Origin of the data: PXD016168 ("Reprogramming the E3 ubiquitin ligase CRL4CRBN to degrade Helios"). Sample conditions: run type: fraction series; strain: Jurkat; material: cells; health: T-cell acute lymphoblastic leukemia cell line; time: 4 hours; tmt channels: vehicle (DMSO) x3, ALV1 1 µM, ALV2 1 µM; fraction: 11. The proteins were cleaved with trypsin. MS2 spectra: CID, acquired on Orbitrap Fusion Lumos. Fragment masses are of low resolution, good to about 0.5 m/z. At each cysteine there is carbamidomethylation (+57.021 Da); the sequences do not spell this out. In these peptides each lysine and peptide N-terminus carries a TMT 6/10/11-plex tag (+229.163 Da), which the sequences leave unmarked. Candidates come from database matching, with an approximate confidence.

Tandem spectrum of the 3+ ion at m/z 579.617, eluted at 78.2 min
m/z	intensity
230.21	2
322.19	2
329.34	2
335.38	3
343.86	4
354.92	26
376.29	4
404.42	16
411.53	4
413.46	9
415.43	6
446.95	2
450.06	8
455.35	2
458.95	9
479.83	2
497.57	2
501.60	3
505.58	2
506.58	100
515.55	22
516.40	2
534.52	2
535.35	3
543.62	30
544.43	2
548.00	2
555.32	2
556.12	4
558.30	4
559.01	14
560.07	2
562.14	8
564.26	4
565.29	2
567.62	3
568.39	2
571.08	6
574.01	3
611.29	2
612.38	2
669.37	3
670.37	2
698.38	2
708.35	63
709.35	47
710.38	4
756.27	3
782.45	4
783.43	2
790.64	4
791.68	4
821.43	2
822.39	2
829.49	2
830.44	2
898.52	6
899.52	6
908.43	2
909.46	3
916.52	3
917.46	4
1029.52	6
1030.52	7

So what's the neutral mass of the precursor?
1735.829 Da, calculated as (m/z − 1.00728) × 3.

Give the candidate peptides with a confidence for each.
- VPEGGCSLPCEFR (confidence 0.99)

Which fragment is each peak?
506.58: b8-H2O²⁺, 708.35: y5, 354.92: y5²⁺, 515.55: b8²⁺, 458.95: b7²⁺, 450.06: b7-H2O²⁺, 1029.52: b8, 916.52: b7, 669.37: b5, 908.43: y7, 322.19: y2, 821.43: y6, 829.49: b6, 611.29: y4, 555.32: b3

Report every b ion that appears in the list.
b3, b5, b6, b7 and b8.

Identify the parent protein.
NFX1-type zinc finger-containing protein 1 (ZNFX1, Q9P2E3), residues 1283 to 1295.

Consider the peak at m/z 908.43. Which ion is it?
m/z 908.43: y7, the last 7 residues (SLPCEFR), charge 1+.